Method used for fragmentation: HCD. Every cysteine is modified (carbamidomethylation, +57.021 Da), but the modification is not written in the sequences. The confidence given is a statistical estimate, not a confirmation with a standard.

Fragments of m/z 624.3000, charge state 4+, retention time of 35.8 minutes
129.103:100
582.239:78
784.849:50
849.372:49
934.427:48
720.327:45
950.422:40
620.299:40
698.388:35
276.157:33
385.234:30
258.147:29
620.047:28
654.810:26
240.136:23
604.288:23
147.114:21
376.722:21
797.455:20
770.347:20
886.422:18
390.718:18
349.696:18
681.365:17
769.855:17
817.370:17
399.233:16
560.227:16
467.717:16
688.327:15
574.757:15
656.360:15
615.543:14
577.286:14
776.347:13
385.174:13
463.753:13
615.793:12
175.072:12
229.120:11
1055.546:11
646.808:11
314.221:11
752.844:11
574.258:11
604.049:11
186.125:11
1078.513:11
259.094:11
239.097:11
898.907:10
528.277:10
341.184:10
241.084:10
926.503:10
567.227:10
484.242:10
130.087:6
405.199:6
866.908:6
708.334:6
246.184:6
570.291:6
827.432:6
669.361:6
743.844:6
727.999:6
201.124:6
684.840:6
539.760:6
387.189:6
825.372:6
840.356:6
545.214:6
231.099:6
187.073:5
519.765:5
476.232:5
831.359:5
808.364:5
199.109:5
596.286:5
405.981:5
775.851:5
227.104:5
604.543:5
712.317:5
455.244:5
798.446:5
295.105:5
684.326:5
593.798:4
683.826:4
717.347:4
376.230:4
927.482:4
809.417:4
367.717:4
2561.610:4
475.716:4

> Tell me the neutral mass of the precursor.
First m/z − 1.00728, then × 4: 2493.171 Da.

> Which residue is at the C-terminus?
The residue is lysine (K).

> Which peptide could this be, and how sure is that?
KGKPTGEVEEMTEKPEM[+15.9949]TAEEK, probability 0.95

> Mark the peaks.
  129.103 y1-H2O
  130.087 y1-NH3
  147.114 y1
  186.125 b2
  187.073 internal-GE
  199.109 internal-PT
  201.124 internal-EV-CO
  227.104 internal-PE
  229.120 internal-EV
  231.099 internal-TE
  241.084 internal-EE-H2O
  258.147 y2-H2O
  259.094 internal-EE
  276.157 y2
  314.221 b3
  341.184 b7-NH3^2
  349.696 b7^2
  385.174 internal-PTGE
  387.189 y3-H2O
  390.718 b8-NH3^2
  399.233 b8^2
  405.199 y3
  455.244 b9-NH3^2
  463.753 b9^2
  475.716 y8^2
  476.232 y4
  484.242 internal-EKPE
  519.765 b10-NH3^2
  528.277 b10^2
  539.760 y9^2
  577.286 y5
  593.798 b11^2
  604.288 y10^2
  620.047 p-NH3^4
  620.299 p-NH3^4+i
  654.810 y11^2
  681.365 b7-NH3
  688.327 y12-CH4SO^2
  698.388 b7
  720.327 y12^2
  775.851 y13-H2O^2
  776.347 y13-NH3^2
  784.849 y13^2
  797.455 b8
  817.370 y14-CH4SO^2
  840.356 y14-H2O^2
  849.372 y14^2
  866.908 y15-CH4SO^2
  886.422 y8-CH4SO
  898.907 y15^2
  926.503 b9
  950.422 y8
  1055.546 b10
  1078.513 y9

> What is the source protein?
Cilia- and flagella-associated protein 36 (CFAP36, Q96G28), residues 301 to 322.

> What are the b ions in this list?
b2, b3, b7, b8, b9, b10 and b11.